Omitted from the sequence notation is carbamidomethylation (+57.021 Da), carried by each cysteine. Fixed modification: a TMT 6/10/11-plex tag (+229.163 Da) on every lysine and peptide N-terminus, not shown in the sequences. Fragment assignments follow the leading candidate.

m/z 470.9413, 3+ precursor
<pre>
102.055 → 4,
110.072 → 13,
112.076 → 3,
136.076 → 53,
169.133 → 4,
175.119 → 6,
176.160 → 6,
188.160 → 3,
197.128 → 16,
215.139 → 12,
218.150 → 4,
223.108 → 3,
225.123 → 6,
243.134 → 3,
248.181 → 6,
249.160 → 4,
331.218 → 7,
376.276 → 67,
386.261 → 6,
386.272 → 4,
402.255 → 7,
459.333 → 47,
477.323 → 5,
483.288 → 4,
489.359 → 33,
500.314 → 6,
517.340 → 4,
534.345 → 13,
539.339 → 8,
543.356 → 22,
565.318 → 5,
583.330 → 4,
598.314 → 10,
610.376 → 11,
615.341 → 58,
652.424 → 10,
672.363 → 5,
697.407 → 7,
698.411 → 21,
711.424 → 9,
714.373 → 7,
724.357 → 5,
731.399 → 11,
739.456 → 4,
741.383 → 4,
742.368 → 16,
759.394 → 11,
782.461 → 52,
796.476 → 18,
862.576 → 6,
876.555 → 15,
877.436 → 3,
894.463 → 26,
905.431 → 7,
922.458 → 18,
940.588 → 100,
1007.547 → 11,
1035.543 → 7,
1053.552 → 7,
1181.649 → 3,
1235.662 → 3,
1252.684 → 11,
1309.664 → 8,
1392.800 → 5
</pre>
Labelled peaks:
136.08 → Imm-Y
376.28 → y1
386.27 → b1
483.29 → b2-NH3
489.36 → y2
500.31 → b2
598.31 → b3-NH3
615.34 → b3
652.42 → y3
672.36 → b4
731.40 → a5
739.46 → y4
741.38 → b5-H2O
742.37 → b5-NH3
759.39 → b5
796.48 → y5
894.46 → a6
905.43 → b6-NH3
922.46 → b6
1007.55 → a7
1035.54 → b7
Rank 1: RNDGSYIK (very strong, 99%)
Mods: only the fixed ones; Calculated mass: 1409.8033 Da; Mass error: -0.8 ppm; Share of listed intensity explained: 44%; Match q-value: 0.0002

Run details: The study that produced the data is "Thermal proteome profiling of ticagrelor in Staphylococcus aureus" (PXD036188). Derived from Staphylococcus aureus. Sample details: tmt mix: ticagrelor doses and temperatures (2D thermal proteome profiling). Digestion enzyme: trypsin. Mass spectrometer: Q Exactive.